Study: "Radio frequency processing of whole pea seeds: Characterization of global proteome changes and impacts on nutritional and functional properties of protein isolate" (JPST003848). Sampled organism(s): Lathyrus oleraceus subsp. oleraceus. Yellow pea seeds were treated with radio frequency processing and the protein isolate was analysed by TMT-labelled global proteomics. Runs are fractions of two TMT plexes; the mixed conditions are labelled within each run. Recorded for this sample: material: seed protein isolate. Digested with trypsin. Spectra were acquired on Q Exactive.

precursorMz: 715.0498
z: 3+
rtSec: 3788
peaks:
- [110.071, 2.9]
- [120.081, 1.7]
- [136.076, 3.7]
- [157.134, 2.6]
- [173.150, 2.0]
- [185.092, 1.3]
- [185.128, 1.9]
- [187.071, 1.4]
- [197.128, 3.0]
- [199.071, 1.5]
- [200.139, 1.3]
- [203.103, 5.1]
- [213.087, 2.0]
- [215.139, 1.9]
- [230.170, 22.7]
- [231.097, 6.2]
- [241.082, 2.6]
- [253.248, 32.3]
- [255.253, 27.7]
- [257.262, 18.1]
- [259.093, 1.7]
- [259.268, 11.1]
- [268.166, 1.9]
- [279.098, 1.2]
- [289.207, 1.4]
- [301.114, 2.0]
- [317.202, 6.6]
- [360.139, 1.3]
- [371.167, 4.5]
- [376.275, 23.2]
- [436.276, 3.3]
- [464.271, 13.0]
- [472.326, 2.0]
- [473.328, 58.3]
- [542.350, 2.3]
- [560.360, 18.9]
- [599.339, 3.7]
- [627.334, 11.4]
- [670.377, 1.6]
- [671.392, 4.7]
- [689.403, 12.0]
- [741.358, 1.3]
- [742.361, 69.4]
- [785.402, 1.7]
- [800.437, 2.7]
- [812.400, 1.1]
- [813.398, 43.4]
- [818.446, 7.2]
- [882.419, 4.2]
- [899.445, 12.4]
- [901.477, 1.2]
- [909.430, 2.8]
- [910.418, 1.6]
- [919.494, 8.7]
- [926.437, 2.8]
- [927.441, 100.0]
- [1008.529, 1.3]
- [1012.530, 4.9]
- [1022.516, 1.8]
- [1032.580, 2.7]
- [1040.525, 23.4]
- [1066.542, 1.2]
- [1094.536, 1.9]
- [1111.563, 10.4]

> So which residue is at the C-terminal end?
That is lysine (K).

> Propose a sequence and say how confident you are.
1) [TMT6plex]-SFYDANLALTEESPK[TMT6plex]: 0.99

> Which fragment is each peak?
y1 (376.28); y2 (473.33); y3 (560.36); y4 (689.40); y5 (818.45); y6 (919.49); y7 (1032.58); b1 (317.20); b2 (464.27); b3 (627.33); b4 (742.36); b5 (813.40); b6 (927.44); b7 (1040.53); b8 (1111.56); y3-H2O (542.35); y4-H2O (671.39); y5-H2O (800.44); y6-H2O (901.48); b6-H2O (909.43); b6-NH3 (910.42); b7-H2O (1022.52); b8-NH3 (1094.54); a1 (289.21); a2 (436.28); a3 (599.34); a5 (785.40); a6 (899.45); a7 (1012.53); int. LA-CO (157.13); int. SP (185.09); int. LA (185.13); int. DA (187.07); int. LT-H2O (197.13); int. TE-CO (203.10); int. TE-H2O (213.09); int. LT (215.14); int. TE (231.10); int. EE-H2O (241.08); int. EE (259.09); int. YD (279.10); int. DAN (301.11); int. TEE (360.14); immonium F (120.08); immonium Y (136.08); whole tag (230.17)

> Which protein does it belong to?
Glucose-1-phosphate adenylyltransferase (agpl1, Q43819, Pisum sativum), residues 346 to 360 (shared; other genes: 2).

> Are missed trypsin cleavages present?
It has none.

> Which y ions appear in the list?
y1, y2, y3, y4, y5, y6 and y7.